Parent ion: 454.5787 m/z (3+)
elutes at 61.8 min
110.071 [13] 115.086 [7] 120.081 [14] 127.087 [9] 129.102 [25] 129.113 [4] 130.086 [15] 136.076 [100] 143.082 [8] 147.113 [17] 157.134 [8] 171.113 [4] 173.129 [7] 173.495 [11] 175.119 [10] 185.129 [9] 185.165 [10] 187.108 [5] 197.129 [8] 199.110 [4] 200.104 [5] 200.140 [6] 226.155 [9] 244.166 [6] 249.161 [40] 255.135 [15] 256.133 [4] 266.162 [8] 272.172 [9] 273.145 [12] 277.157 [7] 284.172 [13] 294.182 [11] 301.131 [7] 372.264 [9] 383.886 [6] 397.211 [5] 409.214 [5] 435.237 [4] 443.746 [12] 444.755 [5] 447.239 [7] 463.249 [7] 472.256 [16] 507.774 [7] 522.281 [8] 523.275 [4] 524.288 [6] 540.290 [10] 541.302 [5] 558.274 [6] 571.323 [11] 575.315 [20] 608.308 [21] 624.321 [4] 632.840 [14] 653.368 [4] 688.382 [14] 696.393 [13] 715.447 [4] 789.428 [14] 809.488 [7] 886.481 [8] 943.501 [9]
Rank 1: YLAAGPTIQYHK, probability 99%
Modified residues: none | Matched intensity: 59% | Backbone bonds with an ion: 9 of 11 | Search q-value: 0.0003 | Source protein: Vang-like protein 2 (VANGL2, Q9ULK5) | Location: 441-452 | Measured neutral mass: 1360.714 Da
Labelled peaks:
147.11 → y1
284.17 → y2
447.24 → y3
688.38 → y5
789.43 → y6
886.48 → y7
443.75 → y7++
943.50 → y8
472.26 → y8++
507.77 → y9++
277.16 → b2
608.31 → b11++
129.10 → y1-H2O
130.09 → y1-NH3
266.16 → y2-H2O
558.27 → y4-NH3
435.24 → y7-NH3++
463.25 → y8-H2O++
249.16 → a2
115.09 → internal AA-CO
143.08 → internal AA
157.13 → internal LA-CO
171.11 → internal PT-CO
185.13 → internal LA
199.11 → internal PT
200.10 → internal AAG
301.13 → internal YH
110.07 → imm(H)
136.08 → imm(Y)

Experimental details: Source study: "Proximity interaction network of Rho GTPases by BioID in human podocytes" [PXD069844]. The specimen is from Homo sapiens. Cleavage enzyme: trypsin. Recorded on Orbitrap Fusion.